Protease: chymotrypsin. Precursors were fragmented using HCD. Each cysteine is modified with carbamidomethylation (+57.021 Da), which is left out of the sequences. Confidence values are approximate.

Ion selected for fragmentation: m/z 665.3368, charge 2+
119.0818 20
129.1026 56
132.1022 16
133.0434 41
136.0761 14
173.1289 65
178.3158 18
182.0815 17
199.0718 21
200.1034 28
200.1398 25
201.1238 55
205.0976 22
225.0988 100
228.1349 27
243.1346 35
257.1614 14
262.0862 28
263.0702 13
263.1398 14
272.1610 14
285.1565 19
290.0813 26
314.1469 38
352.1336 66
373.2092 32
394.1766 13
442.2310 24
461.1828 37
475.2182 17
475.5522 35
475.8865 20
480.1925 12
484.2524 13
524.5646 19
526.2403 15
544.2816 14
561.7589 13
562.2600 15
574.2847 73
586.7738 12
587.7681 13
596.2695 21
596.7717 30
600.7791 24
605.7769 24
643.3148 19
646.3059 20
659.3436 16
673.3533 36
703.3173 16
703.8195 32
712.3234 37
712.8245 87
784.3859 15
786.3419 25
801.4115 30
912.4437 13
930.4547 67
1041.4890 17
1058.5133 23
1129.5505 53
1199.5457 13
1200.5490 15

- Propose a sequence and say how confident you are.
  SLAQEQVGGSPEK (very high)

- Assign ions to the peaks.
  373.2092: y3, 574.2847: y6, 673.3533: y7, 801.4115: y8, 930.4547: y9, 1058.5133: y10, 1129.5505: y11, 201.1238: b2, 272.1610: b3, 129.1026: y1-H2O, 442.2310: y4-H2O, 784.3859: y8-NH3, 912.4437: y9-H2O, 1041.4890: y10-NH3, 173.1289: a2, 285.1565: int. QVG

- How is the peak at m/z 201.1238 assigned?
  The peak at m/z 201.1238 is assigned to b2, which represents the first 2 residues (SL), charge 1+.